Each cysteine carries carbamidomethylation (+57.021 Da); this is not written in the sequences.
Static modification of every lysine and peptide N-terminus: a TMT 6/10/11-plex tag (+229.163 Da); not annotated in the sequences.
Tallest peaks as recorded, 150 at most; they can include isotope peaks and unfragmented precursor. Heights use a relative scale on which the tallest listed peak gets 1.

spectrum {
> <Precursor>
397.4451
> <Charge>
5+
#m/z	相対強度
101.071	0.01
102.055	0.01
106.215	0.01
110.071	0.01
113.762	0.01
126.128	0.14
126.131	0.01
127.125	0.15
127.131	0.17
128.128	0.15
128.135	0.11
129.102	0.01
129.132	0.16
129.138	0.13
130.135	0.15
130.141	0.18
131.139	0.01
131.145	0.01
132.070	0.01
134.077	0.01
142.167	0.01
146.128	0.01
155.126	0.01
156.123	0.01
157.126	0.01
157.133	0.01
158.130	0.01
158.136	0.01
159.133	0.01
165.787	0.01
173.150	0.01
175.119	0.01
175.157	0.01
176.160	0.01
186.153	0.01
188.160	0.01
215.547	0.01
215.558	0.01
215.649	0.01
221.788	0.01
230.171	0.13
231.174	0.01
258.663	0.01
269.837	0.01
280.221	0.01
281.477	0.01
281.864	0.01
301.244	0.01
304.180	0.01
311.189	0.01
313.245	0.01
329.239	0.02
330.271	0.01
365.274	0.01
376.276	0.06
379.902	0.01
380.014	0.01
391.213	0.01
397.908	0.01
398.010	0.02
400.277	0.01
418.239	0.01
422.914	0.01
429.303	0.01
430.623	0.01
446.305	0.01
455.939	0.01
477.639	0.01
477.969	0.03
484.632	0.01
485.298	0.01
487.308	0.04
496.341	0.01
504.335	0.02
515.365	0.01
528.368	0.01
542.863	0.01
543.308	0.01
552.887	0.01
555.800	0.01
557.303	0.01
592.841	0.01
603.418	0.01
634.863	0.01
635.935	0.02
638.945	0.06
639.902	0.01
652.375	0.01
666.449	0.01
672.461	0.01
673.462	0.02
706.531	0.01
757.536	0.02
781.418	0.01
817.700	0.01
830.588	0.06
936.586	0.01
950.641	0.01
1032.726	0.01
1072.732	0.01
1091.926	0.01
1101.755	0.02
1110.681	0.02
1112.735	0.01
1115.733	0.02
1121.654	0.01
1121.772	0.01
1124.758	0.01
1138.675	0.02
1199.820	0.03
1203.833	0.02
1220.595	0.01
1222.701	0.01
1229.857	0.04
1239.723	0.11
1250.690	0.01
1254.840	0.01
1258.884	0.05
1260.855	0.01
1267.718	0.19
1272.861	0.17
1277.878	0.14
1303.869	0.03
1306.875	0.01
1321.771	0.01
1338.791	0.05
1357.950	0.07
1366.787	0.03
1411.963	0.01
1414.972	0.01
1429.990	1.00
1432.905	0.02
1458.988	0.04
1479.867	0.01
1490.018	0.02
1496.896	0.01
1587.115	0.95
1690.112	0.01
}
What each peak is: imm Q at 101.071; imm E at 102.055; imm H at 110.071; reporter ion at 126.128; reporter ion at 126.131; reporter ion at 127.125; reporter ion at 127.131; reporter ion at 128.128; reporter ion at 128.135; reporter ion at 129.132; reporter ion at 129.138; reporter ion at 130.135; reporter ion at 130.141; reporter ion at 131.139; reporter ion at 131.145; whole tag at 230.171; whole tag iso1 at 231.174; y1 at 376.276; b4++ at 391.213; y2-NH3 at 487.308; y2 at 504.335; b3 at 652.375; b4 at 781.418; a5 at 1110.681; b5-NH3 at 1121.654; b5 at 1138.675; a6 at 1239.723; b6-NH3 at 1250.690; b6 at 1267.718; a7 at 1338.791; b7 at 1366.787; b8 at 1479.867
ID: REHEKEVLQK [fairly high, 90%]
Molecular formula: C79[13C]12H154N21[15N]3O24; Monoisotopic mass: 1982.1881 Da; Share of listed intensity explained: 39%; Backbone bonds with an ion: 7 of 9; From protein: Stathmin (STMN1, P16949); Residues: 76-85; Organism: Homo sapiens

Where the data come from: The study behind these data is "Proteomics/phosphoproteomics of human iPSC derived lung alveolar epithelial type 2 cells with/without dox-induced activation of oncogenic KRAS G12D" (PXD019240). Taxon: Homo sapiens. The sample: strain: iPSC line with NKX2-1 GFP and SFTPC tdTomato reporters; material: iPSC-derived alveolar epithelial type 2 cells; genotype: doxycycline-inducible KRAS G12D in AAVS1; extract: whole proteome; tmt mix: doxycycline vs vehicle. Digestion protease: trypsin. Instrument for these spectra: Q Exactive HF-X. Fragment peaks have been charge-reduced to 1+ wherever their charge could be determined.